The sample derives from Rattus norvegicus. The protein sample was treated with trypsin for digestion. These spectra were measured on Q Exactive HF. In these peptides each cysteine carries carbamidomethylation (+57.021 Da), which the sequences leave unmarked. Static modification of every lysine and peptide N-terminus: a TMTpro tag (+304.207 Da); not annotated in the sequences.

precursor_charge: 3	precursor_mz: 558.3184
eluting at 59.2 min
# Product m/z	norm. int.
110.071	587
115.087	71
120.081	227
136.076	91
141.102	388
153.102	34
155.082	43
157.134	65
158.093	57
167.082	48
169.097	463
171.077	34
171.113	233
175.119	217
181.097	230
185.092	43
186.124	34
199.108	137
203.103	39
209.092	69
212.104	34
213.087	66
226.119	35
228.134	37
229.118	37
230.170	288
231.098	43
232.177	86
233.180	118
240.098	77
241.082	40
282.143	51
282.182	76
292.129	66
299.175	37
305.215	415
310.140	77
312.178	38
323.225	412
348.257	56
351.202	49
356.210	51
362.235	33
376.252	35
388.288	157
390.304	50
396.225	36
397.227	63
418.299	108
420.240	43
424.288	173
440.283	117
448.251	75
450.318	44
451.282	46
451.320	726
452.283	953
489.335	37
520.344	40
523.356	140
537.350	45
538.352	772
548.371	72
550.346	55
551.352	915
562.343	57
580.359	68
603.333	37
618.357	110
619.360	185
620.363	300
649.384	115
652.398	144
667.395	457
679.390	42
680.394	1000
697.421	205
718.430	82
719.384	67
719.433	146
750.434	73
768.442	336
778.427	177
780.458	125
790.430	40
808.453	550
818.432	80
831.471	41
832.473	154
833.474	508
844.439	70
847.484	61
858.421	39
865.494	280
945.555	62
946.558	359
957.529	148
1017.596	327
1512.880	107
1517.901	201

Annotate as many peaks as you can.
451.320 = y(1) +K | 538.352 = y(2) +S | 667.395 = y(3) +E | 768.442 = y(4) +T | 865.494 = y(5) +P | 452.283 = b(1) +F | 551.352 = b(2) +V | 680.394 = b(3) +E | 808.453 = b(4) +Q | 520.344 = y(2)-H2O | 649.384 = y(3)-H2O | 750.434 = y(4)-H2O | 847.484 = y(5)-H2O | 424.288 = a(1) | 523.356 = a(2) | 652.398 = a(3) | 780.458 = a(4) | 171.113 = int PT-CO | 181.097 = int PT-H2O | 199.108 = int PT | 203.103 = int TE-CO | 213.087 = int TE-H2O | 226.119 = int QP | 229.118 = int VE | 231.098 = int TE | 120.081 = F immonium | 305.215 = tag ion

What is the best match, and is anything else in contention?
FVEQPTESK, secure, 99%

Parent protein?
Coiled-coil domain containing 149 (Ccdc149, A0A8I6ARX4), residues 387 to 395.

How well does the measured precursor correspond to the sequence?
m/z calculated: 558.3182. Resulting error: +0.3 ppm.